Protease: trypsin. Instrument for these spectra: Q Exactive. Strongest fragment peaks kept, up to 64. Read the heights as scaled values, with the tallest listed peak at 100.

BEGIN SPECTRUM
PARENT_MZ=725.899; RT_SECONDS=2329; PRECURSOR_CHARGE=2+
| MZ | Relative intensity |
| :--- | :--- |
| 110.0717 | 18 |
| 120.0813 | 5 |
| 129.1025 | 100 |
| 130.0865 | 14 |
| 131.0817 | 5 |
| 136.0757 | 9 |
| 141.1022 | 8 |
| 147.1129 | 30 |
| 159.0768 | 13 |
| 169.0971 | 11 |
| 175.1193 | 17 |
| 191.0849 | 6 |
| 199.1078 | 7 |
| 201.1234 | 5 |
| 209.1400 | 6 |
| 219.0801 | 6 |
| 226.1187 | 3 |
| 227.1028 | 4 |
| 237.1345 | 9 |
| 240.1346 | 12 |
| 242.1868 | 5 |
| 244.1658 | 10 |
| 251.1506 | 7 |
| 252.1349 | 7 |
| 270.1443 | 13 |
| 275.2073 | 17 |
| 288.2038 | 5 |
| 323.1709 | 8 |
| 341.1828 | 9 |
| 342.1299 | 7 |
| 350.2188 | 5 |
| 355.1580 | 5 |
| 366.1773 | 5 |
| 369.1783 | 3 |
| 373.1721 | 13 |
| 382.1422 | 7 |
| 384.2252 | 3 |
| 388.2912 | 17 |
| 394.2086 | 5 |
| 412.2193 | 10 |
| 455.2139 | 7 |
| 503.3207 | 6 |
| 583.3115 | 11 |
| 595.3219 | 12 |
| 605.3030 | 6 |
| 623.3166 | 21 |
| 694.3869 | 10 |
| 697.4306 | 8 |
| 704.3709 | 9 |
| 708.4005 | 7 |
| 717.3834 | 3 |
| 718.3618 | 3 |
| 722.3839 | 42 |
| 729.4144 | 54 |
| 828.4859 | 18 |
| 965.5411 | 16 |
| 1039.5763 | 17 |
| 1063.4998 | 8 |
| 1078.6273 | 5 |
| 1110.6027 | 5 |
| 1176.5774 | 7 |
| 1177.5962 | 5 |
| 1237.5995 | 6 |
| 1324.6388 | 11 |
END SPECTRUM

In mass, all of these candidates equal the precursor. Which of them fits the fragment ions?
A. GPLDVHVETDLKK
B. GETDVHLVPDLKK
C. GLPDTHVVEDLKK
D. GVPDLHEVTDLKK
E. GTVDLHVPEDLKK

E = GTVDLHVPEDLKK. Matched b and y ion counts: 6 for A, 7 for B, 6 for C, 7 for D and 14 for E.

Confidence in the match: 0.99
Ions assigned:
y(1)	147.11
y(2)	275.21
y(3)	388.29
y(4)	503.32
y(6)	729.41
y(7)	828.49
y(8)	965.54
y(9)	1078.63
b(2)	159.08
b(4)	373.17
b(6)	623.32
b(7)	722.38
b(10)	1063.50
b(11)	1176.58
y(1)-H2O	129.10
y(1)-NH3	130.09
b(3)-H2O	240.13
b(4)-H2O	355.16
b(6)-H2O	605.30
b(7)-H2O	704.37
a(2)	131.08
a(6)	595.32
a(7)	694.39
parent-NH3^2	717.38
internal PE-CO	199.11
internal TV	201.12
internal HV-CO	209.14
internal PE	227.10
internal HV	237.13
internal LK	242.19
internal LH	251.15
internal PED	342.13
internal LHV	350.22
internal DLH	366.18
internal PEDL	455.21
internal PEDLK	583.31
Imm-H	110.07